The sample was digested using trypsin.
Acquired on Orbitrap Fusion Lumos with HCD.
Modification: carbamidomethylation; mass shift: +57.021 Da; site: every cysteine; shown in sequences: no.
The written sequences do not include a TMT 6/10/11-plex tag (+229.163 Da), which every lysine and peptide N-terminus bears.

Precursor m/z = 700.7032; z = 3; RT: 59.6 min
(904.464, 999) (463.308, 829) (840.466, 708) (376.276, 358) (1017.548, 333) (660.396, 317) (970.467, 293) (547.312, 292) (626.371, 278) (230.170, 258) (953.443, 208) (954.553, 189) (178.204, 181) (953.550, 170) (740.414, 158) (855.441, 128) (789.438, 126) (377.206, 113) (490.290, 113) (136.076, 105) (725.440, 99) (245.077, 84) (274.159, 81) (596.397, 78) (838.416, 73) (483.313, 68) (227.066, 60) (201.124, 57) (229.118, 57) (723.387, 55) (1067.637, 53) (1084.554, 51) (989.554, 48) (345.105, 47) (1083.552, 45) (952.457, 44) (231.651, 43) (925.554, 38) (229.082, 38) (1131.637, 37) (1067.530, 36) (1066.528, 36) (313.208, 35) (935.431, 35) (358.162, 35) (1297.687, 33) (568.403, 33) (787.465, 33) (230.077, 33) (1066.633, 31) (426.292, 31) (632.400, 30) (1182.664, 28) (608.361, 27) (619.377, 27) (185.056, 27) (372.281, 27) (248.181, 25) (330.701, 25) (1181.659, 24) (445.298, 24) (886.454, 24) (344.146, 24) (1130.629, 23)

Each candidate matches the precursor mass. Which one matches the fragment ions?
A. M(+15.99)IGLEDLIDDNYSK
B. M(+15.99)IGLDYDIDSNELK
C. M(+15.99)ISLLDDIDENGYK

It's A: M(+15.99)IGLEDLIDDNYSK.

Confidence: very high, 99%
Interpreted peaks: 904.464 [b6], 463.308 [y2], 840.466 [b6-CH4SO], 376.276 [y1], 1017.548 [b7], 660.396 [b4], 970.467 [y6], 547.312 [b3], 626.371 [y3], 230.170 [cleaved tag], 953.443 [y6-NH3], 954.553 [b7-CH4SO isotope], 953.550 [b7-CH4SO], 740.414 [y4], 855.441 [y5], 789.438 [b5], 377.206 [b1], 490.290 [b2], 136.076 [Y immonium], 725.440 [b5-CH4SO], 245.077 [internal ED], 596.397 [b4-CH4SO], 838.416 [y5-NH3], 483.313 [b3-CH4SO], 227.066 [internal ED-H2O], 201.124 [internal DL-CO], 229.118 [internal DL], 723.387 [y4-NH3], 1084.554 [y7 isotope], 989.554 [a7], 345.105 [internal DDN], 1083.552 [y7], 952.457 [y6-H2O], 1067.530 [y7-NH3 isotope], 1066.528 [y7-NH3], 358.162 [internal LED], 230.077 [internal DN], 1066.633 [b8-CH4SO], 426.292 [b2-CH4SO], 632.400 [a4], 1182.664 [b9-CH4SO isotope], 608.361 [y3-H2O], 1181.659 [b9-CH4SO], 445.298 [y2-H2O], 886.454 [b6-H2O], 344.146 [internal IDD], 1130.629 [b8]